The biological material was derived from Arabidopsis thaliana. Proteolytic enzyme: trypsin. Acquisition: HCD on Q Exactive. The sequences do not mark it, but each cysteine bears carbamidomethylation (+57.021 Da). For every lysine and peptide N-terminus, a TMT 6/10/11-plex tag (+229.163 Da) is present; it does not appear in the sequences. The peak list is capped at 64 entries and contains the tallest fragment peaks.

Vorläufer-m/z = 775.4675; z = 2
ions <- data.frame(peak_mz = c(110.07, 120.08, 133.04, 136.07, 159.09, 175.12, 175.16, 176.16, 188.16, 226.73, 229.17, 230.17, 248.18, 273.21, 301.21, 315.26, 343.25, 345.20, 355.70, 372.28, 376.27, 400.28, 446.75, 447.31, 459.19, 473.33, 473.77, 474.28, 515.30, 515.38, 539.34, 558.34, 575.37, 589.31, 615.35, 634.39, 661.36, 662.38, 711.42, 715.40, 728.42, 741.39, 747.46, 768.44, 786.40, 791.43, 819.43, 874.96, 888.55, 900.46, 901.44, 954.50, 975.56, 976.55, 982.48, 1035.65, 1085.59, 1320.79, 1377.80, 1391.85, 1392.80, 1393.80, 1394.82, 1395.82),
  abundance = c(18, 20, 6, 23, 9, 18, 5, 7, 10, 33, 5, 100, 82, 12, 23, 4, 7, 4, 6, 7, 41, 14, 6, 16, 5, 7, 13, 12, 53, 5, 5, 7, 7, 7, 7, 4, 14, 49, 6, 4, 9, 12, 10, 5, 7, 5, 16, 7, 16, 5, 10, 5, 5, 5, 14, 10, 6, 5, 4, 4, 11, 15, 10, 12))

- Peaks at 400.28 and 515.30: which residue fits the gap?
  The spacing comes out at 115.02. That corresponds to aspartate (D), residue mass 115.03.

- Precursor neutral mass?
  1548.920 Da, which is the difference m/z − 1.00728 multiplied by 2.

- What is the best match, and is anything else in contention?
  AVDFIISQAK (confident, 99%)

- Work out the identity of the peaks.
  * 120.08 = imm(F)
* 230.17 = intact tag
* 273.21 = a1
* 301.21 = b1
* 372.28 = a2
* 376.27 = y1
* 400.28 = b2
* 447.31 = y2
* 515.30 = b3
* 558.34 = y3-NH3
* 575.37 = y3
* 662.38 = b4
* 888.55 = b6
* 975.56 = b7
* 976.55 = b7 isotope
* 1035.65 = y7
* 1085.59 = b8-H2O

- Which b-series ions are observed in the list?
  b1, b2, b3, b4, b6 and b7.